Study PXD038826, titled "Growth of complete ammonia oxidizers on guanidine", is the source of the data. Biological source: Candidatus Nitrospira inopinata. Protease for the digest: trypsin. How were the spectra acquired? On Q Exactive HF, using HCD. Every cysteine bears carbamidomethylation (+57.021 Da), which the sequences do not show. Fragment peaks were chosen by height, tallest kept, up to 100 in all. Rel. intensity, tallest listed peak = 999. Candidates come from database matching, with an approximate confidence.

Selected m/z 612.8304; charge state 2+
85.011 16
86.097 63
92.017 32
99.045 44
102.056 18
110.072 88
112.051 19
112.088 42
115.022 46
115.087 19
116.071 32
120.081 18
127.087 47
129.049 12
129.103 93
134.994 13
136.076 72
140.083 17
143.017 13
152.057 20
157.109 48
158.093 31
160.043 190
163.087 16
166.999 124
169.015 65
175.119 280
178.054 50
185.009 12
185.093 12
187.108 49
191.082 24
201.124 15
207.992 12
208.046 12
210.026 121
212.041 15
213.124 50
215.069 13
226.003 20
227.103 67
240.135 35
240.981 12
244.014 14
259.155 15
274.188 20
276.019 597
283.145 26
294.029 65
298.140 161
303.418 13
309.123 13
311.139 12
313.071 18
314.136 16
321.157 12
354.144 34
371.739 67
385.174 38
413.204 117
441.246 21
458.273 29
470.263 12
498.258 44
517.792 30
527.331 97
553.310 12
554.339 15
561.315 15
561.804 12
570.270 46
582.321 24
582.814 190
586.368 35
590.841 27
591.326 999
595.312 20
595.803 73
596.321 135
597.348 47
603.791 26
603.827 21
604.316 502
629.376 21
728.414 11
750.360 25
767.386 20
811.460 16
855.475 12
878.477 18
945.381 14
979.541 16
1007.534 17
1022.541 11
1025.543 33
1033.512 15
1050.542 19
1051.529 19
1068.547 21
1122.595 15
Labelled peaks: y1 175.119 | y2 274.188 | y4 458.273 | y5 629.376 | y8 1068.547 | b5 767.386 | b8 1050.542 | y1-18 157.109 | y1-17 158.093 | y4-17 441.246 | y8-17 1051.529 | b5-17 750.360 | b8-17 1033.512 | a8 1022.541 | precursor-18(2+) 603.827 | precursor-17(2+) 604.316 | Imm-E 102.056 | Imm-R-17 112.088 | Imm-F 120.081 | Imm-Y 136.076
Sequence: RFYEK[Carbamyl]PSVR, probability 65% or anything else, probability 35%